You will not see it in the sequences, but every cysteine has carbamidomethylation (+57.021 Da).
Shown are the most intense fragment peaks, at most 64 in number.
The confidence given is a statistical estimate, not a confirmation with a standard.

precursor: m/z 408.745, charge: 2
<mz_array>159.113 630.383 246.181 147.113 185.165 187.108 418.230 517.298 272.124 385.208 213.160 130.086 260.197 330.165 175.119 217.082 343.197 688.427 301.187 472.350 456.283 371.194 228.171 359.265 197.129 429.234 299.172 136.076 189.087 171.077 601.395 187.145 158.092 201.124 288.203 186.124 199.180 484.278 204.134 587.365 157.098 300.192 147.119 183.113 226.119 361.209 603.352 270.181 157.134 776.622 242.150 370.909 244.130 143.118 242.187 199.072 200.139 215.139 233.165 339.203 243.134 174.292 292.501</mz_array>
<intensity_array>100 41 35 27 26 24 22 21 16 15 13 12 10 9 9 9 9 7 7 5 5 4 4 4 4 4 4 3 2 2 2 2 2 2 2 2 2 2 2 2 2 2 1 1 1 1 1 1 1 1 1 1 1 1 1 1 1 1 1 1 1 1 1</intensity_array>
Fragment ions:
159.113  a2
630.383  y6
246.181  y2
147.113  y1
185.165  internal VL-28
187.108  b2
418.230  y4
517.298  y5
272.124  internal VGD
385.208  internal LVGD
213.160  internal VL
130.086  y1-17
343.197  y3-18
456.283  b5
371.194  internal VGDV
228.171  y2-18
157.098  internal VG
300.192  b3
361.209  y3
270.181  internal LVG
Sequences that fit:
- SVLVGDVK (prob. 0.99)
PTMs: none; Calculated mass: 815.4753 Da; Matched intensity: 77%; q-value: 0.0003; Source protein: Cleavage and polyadenylation specificity factor subunit 2 (KK1_011623, A0A151TEB2); Order taken from the database: S1-V2

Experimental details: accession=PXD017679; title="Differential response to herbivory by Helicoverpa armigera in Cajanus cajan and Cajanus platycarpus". The specimen is from Cajanus cajan. Sample conditions: material: leaf. The peptides come from proteins digested with trypsin. Spectrometer: Q Exactive HF.